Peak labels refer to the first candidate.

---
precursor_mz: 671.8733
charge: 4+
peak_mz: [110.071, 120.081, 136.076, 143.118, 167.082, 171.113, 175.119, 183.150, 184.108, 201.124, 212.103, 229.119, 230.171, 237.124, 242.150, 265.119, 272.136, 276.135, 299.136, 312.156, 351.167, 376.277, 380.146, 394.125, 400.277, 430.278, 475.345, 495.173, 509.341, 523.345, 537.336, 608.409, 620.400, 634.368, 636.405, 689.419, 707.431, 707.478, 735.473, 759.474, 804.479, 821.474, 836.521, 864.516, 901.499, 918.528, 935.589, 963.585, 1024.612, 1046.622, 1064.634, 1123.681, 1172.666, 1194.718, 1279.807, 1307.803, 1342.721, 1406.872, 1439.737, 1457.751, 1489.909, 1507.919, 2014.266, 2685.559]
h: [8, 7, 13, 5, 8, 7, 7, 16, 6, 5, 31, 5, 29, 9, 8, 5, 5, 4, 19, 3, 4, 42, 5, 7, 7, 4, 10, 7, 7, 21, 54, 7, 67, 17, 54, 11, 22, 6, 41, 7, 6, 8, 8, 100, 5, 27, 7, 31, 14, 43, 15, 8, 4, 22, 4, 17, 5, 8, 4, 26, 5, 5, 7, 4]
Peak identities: 110.071 [H immonium], 120.081 [F immonium], 136.076 [Y immonium], 184.108 [PN-CO internal], 201.124 [VT internal], 212.103 [PN internal], 229.119 [VE internal], 230.171 [cleaved tag], 237.124 [TY-CO internal], 265.119 [TY internal], 299.136 [PNS internal], 312.156 [DVP internal], 376.277 [y1], 380.146 [TYD internal], 394.125 [YDD internal], 400.277 [b2], 495.173 [TYDD internal], 509.341 [a3], 523.345 [y2], 537.336 [b3], 608.409 [a4], 620.400 [y3], 636.405 [b4], 689.419 [y4-H2O], 707.431 [y4], 707.478 [a5], 735.473 [b5], 821.474 [y5], 836.521 [a6], 864.516 [b6], 901.499 [y6-NH3], 918.528 [y6], 935.589 [a7], 963.585 [b7], 1046.622 [b8-H2O], 1064.634 [b8], 1342.721 [b10], 1439.737 [b11-H2O], 1457.751 [b11]
Interpretation: [TMT6plex]-GLHVVEVTYDDVPIPNSPFK[TMT6plex]
Chance of being right: 99%
Modified residues: a TMT 6/10/11-plex tag on the N-terminus and a TMT 6/10/11-plex tag on K20
Chemical formula: C119[13C]8H196N26[15N]2O35
Calculated monoisotopic mass: 2683.4627 Da
Mass error: +0.5 ppm
Cleavages seen: 15 of 19
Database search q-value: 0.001
Taxon: Homo sapiens
Neutral mass: 2683.464 Da
Residues the ladder does not order: G1-L2, Y9-D10, V12-I14

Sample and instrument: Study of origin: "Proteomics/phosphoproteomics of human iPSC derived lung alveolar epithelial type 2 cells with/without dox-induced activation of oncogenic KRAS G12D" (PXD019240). Material from Homo sapiens was analysed. Digestion was done with trypsin. MS/MS acquired on Q Exactive HF-X. Fragments with a clear isotope pattern were recalculated as singly charged ions.